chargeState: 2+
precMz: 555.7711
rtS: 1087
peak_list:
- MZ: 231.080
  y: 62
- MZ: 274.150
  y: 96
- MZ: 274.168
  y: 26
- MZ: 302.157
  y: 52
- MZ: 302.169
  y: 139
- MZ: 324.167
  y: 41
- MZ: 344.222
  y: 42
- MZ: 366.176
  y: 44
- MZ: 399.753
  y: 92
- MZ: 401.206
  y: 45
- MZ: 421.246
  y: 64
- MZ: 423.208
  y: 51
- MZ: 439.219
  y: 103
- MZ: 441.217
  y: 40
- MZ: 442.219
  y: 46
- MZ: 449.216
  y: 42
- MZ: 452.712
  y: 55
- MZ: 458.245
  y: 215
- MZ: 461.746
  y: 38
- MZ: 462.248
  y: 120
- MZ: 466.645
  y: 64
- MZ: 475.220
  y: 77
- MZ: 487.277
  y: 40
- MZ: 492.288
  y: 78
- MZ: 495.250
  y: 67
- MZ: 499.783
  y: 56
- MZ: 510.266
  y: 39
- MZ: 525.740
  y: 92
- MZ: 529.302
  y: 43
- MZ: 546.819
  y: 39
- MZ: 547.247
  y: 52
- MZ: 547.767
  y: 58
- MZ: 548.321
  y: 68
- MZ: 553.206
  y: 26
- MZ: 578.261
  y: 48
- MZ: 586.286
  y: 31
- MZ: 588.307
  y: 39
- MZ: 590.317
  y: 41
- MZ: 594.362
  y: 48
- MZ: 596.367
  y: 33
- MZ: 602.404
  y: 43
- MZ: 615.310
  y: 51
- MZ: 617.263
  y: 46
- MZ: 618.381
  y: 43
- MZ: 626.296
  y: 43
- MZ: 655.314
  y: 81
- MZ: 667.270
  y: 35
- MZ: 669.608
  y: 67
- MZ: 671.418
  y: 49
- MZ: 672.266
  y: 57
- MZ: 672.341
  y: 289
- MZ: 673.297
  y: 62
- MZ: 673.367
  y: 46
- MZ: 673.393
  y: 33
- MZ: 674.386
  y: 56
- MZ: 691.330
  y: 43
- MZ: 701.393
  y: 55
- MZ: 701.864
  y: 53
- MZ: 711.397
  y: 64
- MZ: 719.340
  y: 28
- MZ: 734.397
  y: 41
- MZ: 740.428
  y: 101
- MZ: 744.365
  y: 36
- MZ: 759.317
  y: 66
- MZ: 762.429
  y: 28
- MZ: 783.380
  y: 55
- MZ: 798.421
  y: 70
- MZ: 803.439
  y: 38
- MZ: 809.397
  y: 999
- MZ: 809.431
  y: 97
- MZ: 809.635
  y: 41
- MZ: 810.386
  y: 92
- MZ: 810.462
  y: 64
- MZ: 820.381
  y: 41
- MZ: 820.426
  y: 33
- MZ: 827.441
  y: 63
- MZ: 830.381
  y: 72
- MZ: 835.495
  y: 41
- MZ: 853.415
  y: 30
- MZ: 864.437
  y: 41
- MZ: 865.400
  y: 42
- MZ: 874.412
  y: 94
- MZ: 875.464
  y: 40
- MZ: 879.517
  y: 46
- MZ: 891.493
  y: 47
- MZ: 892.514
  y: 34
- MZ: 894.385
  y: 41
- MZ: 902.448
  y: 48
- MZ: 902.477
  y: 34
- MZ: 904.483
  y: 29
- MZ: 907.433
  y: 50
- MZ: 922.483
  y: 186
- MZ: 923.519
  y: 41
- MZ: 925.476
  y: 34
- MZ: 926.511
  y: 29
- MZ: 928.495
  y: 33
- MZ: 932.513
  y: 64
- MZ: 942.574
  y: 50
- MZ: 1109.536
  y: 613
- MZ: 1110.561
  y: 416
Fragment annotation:
y4: 458.245
y6 +DV: 672.341
y7 +H: 809.397
y8 +I: 922.483
y8^2+: 461.746
b2 +M[Carbamidomethyl]I: 302.157
b3 +H: 439.219
y4-17: 441.217
y6-17: 655.314
y8-18: 904.483
Best hit: M[Carbamidomethyl]IHDVPEGR, probability 65%; [Carbamidomethyl]-MIHDVPEGR, probability 25%

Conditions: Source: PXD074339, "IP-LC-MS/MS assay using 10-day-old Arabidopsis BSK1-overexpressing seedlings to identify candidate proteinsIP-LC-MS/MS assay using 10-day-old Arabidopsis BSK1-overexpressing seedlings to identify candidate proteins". organism=Arabidopsis thaliana. Recorded for this sample: material: seedlings; time: 10 days; extract: anti-GFP immunoprecipitation. The protease used was trypsin. MS/MS on timsTOF Pro, fragmentation by CID.